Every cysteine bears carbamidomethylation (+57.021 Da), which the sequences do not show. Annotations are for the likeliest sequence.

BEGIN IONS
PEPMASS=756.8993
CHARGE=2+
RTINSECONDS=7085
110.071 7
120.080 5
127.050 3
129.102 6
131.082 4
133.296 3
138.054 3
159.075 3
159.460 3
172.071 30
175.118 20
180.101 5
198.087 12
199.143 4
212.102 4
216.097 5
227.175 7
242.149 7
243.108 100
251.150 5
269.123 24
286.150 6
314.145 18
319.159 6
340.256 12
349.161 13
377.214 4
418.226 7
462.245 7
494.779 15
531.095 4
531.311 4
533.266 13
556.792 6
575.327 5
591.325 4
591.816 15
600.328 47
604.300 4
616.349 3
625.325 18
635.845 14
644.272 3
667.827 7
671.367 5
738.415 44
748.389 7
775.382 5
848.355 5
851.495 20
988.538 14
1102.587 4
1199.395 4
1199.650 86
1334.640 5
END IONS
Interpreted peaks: 175.118: y(1) +R, 377.214: y(3) +TT, 625.325: y(5) +TF, 738.415: y(6) +I, 851.495: y(7) +I, 494.779: y(8)++ +H, 1102.587: y(9) +N, 1199.650: y(10) +P, 600.328: y(10)++, 635.845: y(11)++ +A, 671.367: y(12)++ +A, 172.071: b(2) +GN, 243.108: b(3) +A, 314.145: b(4) +A, 775.382: b(8), 591.325: y(10)-H2O++, 591.816: y(10)-NH3++, 286.150: a(4), 748.389: precursor-NH3++, 212.102: internal-PN, 227.175: internal-II, 251.150: internal-HI, 349.161: internal-PNH, 462.245: internal-PNHI, 575.327: internal-PNHII, 110.071: immonium H, 120.080: immonium F
Ranking:
- GNAAPNHIITFTTR, near certain, 99%
Mods: none; Formula: C66H105N21O20; Monoisotopic mass: 1511.7845 Da; Measured neutral mass: 1511.784 Da

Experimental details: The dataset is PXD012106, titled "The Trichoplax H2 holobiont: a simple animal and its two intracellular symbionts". The sample is from Trichoplax sp. H2. Recorded for this sample: material: whole animals. The protein sample was treated with trypsin for digestion. The instrument was Q Exactive, and the fragmentation method was HCD.